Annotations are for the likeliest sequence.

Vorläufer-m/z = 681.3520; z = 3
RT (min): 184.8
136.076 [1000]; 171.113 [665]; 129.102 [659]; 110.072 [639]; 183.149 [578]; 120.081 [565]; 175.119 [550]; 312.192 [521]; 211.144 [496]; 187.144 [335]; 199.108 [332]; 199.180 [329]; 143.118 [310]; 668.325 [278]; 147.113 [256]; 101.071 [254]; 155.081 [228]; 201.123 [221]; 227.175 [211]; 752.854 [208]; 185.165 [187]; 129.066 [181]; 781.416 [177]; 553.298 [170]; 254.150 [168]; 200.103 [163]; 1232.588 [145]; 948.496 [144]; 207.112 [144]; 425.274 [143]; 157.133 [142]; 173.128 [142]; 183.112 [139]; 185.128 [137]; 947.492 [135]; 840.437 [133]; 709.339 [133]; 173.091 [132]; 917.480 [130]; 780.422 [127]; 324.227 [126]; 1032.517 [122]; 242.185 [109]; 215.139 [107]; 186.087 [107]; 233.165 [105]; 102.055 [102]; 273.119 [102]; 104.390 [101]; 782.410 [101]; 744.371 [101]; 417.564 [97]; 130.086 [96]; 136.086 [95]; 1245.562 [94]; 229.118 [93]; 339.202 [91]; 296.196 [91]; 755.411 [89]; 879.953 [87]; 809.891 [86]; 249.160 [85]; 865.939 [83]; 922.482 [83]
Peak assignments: {"101.071": "imm Q", "102.055": "imm E", "110.072": "imm H", "136.076": "imm Y", "171.113": "a2+", "175.119": "y1+", "199.108": "b2+", "273.119": "int(SGQ)", "312.192": "b3+", "324.227": "int(PLI)", "425.274": "b4+", "709.339": "y12++", "752.854": "y13++", "780.422": "y6+", "865.939": "y15++", "917.480": "y7+", "922.482": "y16++", "1032.517": "y8+", "1232.588": "y10+"}
Putative peptide: TPLIISGQAEDHTELYVR, 0.90
Formula: C90H144N24O30
Calculated monoisotopic mass: 2041.0480 Da
Share of listed intensity explained: 39%
Cleavages seen: 10 of 17
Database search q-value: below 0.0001
Source protein: Protein translocase subunit SecA (secA, Q7WFT1)
Residues: 220-237
Protein's organism: Bordetella bronchiseptica
Precursor neutral mass: 2041.034 Da
Order taken from the database: T1-P2, G7-Q8, A9-E10, T13-V17

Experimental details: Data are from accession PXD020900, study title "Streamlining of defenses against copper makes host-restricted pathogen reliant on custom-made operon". Sample: Bordetella bronchiseptica. Conditions of this sample: material: cells; medium: Stainer-Scholte medium. For digestion, trypsin was used. The peptides were measured on Q Exactive.